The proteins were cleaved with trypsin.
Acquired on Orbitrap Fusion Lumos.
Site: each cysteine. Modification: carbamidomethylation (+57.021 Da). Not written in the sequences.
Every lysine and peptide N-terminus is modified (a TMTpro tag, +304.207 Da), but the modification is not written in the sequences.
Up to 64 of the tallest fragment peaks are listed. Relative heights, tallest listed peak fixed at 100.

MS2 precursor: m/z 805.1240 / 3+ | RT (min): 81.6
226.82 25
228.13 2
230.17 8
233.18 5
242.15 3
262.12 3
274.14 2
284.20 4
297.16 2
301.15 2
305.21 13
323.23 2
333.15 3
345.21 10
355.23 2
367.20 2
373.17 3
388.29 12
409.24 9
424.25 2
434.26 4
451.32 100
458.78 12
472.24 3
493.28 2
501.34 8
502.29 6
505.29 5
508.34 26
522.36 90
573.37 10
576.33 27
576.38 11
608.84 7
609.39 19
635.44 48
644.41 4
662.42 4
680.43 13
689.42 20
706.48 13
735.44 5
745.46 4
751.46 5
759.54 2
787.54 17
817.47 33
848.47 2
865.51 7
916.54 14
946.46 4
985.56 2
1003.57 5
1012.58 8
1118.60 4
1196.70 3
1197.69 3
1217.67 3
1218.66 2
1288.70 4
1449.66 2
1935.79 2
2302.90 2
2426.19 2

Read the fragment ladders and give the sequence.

The precursor, m/z 805.1240 with charge state 3+, has neutral mass 2412.350 Da.

For the y series, read from the C-terminus and start from water plus a proton (19.018):
y1 451.32: +432.30 = K(+304.21)
y2 508.34: +57.02 = G
y3 609.39: +101.05 = T
y4 680.43: +71.04 = A
y5 751.46: +71.03 = A
y6 865.51: +114.05 = N
y7 1012.58: +147.07 = F
y9 1196.70: +184.12 = maybe A + L/I; order not shown
Remainder from the last y ion to MH+: 1216.66 = an unassigned stretch

Beginning at a proton (1.007), read the b ions from the N-terminus:
b1 434.26: +433.25 = E with the terminal +304.21
b2 505.29: +71.03 = A
b3 576.33: +71.04 = A
b4 689.42: +113.09 = L/I
b5 817.47: +128.05 = Q
b6 916.54: +99.07 = V
b7 1003.57: +87.03 = S
b8 1118.60: +115.03 = a gap consistent with D
b9 1217.67: +99.07 = V
b10 1288.70: +71.03 = A

The complement of y 1012.58 lies 113.08 from b 1288.70: L/I

What the steps support is EAALQVS<115.03>VALFNAATGK; they leave the rest open. Any L could be I.

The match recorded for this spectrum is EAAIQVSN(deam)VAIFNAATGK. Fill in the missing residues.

N(deam) accounts for the 115.03 gap (calc. 115.027).
Calculated mass 2412.351 Da; observed 2412.350 Da.

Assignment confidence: 0.99
Explained peaks: 451.32 [y_1], 817.47 [b_5], 576.33 [b_3], 508.34 [y_2], 689.42 [b_4], 609.39 [y_3], 916.54 [b_6], 680.43 [y_4], 305.21 [intact tag], 1012.58 [y_7], 865.51 [y_6], 1003.57 [b_7], 751.46 [y_5], 505.29 [b_2], 1288.70 [b_10], 662.42 [y_4-H2O], 1118.60 [b_8], 284.20 [internal VAI], 434.26 [b_1], 1217.67 [b_9], 262.12 [internal FN], 373.17 [internal SN(deam)VA], 242.15 [internal IQ], 333.15 [internal FNA], 1196.70 [y_9], 985.56 [b_7-H2O], 848.47 [y_6-NH3], 301.15 [internal AATG], 424.25 [y_6-H2O++], 228.13 [internal QV]